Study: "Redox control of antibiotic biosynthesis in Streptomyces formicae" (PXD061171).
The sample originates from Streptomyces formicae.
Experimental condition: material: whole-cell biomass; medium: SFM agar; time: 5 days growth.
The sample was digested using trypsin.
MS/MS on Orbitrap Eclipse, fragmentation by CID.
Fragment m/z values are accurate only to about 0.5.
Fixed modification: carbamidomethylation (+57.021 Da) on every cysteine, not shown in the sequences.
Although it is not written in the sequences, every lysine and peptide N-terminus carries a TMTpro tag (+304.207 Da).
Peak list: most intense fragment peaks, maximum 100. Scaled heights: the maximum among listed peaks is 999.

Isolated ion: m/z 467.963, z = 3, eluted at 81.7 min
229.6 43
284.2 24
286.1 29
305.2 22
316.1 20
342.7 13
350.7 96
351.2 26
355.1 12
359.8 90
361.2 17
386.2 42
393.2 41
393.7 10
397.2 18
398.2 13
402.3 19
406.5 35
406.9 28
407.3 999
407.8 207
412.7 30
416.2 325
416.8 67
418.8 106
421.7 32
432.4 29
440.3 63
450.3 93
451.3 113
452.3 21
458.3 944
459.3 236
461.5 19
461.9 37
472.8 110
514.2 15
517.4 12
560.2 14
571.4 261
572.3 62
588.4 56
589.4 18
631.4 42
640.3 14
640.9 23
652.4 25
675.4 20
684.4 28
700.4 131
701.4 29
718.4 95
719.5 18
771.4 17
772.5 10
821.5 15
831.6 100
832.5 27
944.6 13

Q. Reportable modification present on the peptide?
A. No, there is none to report.

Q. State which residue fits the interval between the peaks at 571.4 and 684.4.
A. It works out to 113.0, which fits leucine or isoleucine (L/I) (residue mass 113.1).

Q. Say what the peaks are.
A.
y4	458.3
y4^2	229.6
y5	571.4
y5^2	286.1
y6	684.4
y7^2	386.2
y8^2	421.7
b4	631.4
b5	718.4
b5^2	359.8
b6	831.6
b6^2	416.2
b7	944.6
b7^2	472.8
y4-H2O	440.3
y8-H2O^2	412.7
b5-H2O	700.4
b5-H2O^2	350.7
b6-H2O^2	407.3
y4 iso1	459.3
y5 iso1	572.3
b5-H2O iso1	701.4
b5 iso1	719.5
b6 iso1	832.5

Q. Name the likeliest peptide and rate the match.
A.
* LAAASLLPSVR: confident, 99%

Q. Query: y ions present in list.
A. y4, y5, y6, y7 and y8.

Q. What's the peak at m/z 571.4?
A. m/z 571.4 is assigned as y5, that is, the last 5 residues (LPSVR), charge 1+.

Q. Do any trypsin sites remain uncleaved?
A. No site was missed.